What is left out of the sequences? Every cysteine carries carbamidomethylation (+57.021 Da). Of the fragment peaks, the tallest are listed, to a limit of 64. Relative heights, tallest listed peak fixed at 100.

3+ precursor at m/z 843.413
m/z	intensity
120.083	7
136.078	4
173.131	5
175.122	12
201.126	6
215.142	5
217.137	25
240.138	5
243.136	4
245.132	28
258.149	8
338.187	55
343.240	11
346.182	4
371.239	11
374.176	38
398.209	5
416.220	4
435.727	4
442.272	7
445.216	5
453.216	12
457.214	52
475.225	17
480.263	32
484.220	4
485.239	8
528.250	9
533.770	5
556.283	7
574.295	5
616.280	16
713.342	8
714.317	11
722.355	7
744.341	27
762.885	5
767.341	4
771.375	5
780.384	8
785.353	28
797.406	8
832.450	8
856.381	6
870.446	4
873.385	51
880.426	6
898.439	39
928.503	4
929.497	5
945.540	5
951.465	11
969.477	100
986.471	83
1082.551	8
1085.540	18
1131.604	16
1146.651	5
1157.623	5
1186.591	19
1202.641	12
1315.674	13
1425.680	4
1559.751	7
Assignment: TASHSTEALAPFETVIEQYDYR
Match probability: 99%
PTMs: none
Monoisotopic mass: 2527.1867 Da
Cleavages seen: 15 of 21
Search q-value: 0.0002
Protein: Probable butyrate kinase (buk, A0A1D2L7A5)
Location: 30-51
Observed mass: 2527.217 Da
Fragment matches:
120.083	7	imm. F
136.078	4	imm. Y
173.131	5	?
175.122	12	y1
201.126	6	?
215.142	5	int IE-CO
217.137	25	int PF-CO
240.138	5	?
243.136	4	int IE
245.132	28	int PF
258.149	8	?
338.187	55	y2
343.240	11	?
346.182	4	?
371.239	11	?
374.176	38	int PFE
398.209	5	?
416.220	4	?
435.727	4	?
442.272	7	?
445.216	5	int APFE
453.216	12	y3
457.214	52	?
475.225	17	int PFET
480.263	32	?
484.220	4	b5
485.239	8	b10++
528.250	9	?
533.770	5	b11++
556.283	7	?
574.295	5	int PFETV
616.280	16	y4
713.342	8	b14-H2O++
714.317	11	b7
722.355	7	b14++
744.341	27	y5
762.885	5	b15-H2O++
767.341	4	b8-H2O
771.375	5	y12-H2O++
780.384	8	y12++
785.353	28	b8
797.406	8	?
832.450	8	?
856.381	6	?
870.446	4	a9
873.385	51	y6
880.426	6	b9-H2O
898.439	39	b9
928.503	4	?
929.497	5	?
945.540	5	?
951.465	11	b10-H2O
969.477	100	b10
986.471	83	y7
1082.551	8	?
1085.540	18	y8
1131.604	16	?
1146.651	5	?
1157.623	5	?
1186.591	19	y9
1202.641	12	?
1315.674	13	?
1425.680	4	b14-H2O
1559.751	7	y12
Likely also present: LSGILAGELGEDVTLAK [z=2] - b2 = 201.126 | b3 = 258.149 | y8 = 832.450 | y9 = 945.540 | y11 = 1131.604 | y12 = 1202.641

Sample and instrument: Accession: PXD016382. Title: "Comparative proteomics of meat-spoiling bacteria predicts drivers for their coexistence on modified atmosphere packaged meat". Conditions of this sample: material: bacterial cells; medium: meat simulation medium; time: exponential growth phase. Proteins were proteolysed with trypsin. Spectra were recorded on Q Exactive HF-X using HCD fragmentation.